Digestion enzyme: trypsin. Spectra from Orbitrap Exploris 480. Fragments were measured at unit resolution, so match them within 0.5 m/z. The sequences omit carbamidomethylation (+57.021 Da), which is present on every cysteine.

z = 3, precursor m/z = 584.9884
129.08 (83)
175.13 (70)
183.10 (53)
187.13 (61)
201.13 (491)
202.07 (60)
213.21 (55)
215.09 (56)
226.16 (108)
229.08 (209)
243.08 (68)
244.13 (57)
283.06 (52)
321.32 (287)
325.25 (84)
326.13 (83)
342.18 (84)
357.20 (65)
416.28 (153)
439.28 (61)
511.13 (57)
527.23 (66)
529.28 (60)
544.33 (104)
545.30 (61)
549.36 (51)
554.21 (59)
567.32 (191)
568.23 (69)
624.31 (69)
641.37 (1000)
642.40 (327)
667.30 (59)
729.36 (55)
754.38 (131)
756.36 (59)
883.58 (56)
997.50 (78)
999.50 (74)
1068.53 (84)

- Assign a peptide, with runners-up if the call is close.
  DLLETLANELPQGAIR
Estimated probability: 99%

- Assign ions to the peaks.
  175.13 = y1, 201.13 = a2, 229.08 = b2, 321.32 = y6++, 342.18 = b3, 416.28 = y4, 527.23 = y5-NH3, 544.33 = y5, 554.21 = b5-H2O, 624.31 = y6-NH3, 641.37 = y6, 642.40 = y6 13C, 667.30 = b6-H2O, 754.38 = y7, 756.36 = b7, 883.58 = y8, 997.50 = y9, 999.50 = b9, 1068.53 = y10